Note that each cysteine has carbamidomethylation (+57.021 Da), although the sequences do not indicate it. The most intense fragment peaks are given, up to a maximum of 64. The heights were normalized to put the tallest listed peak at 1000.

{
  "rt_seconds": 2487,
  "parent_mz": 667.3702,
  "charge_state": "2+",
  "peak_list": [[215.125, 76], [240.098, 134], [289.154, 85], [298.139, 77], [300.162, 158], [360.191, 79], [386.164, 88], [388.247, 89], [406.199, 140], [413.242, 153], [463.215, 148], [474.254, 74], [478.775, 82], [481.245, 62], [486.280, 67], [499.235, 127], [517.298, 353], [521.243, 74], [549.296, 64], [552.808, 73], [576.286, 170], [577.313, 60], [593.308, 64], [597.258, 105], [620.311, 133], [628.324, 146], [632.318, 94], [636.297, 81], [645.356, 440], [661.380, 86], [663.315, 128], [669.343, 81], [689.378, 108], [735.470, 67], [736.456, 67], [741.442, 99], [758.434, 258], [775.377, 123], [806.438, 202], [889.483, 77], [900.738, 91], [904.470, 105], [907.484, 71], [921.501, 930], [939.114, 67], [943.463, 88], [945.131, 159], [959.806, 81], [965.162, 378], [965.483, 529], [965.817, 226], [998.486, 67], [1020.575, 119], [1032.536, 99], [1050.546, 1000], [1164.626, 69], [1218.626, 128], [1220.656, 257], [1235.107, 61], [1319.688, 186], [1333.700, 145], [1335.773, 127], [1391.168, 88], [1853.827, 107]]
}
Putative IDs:
#1 LGIEYLQEQLK (confidence 99%)
Explained intensity: 42%
Bond coverage: 6 of 10
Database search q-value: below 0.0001
Protein: tRNA dimethylallyltransferase (miaA, A5FE96)
Organism: Flavobacterium johnsoniae
Residues the ladder does not order: G2-I3, E8-K11
What each peak is: 386.16 -> internal QEQ; 406.20 -> internal IEY; 413.24 -> b_4; 463.22 -> internal GIEY; 517.30 -> y_4; 628.32 -> y_5-NH3; 645.36 -> y_5; 689.38 -> b_6; 758.43 -> y_6; 904.47 -> y_7-NH3; 921.50 -> y_7; 1032.54 -> y_8-H2O; 1050.55 -> y_8; 1220.66 -> y_10

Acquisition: Sampled organism(s): Flavobacterium johnsoniae. Digestion was done with trypsin. What were the spectra measured on? timsTOF Pro.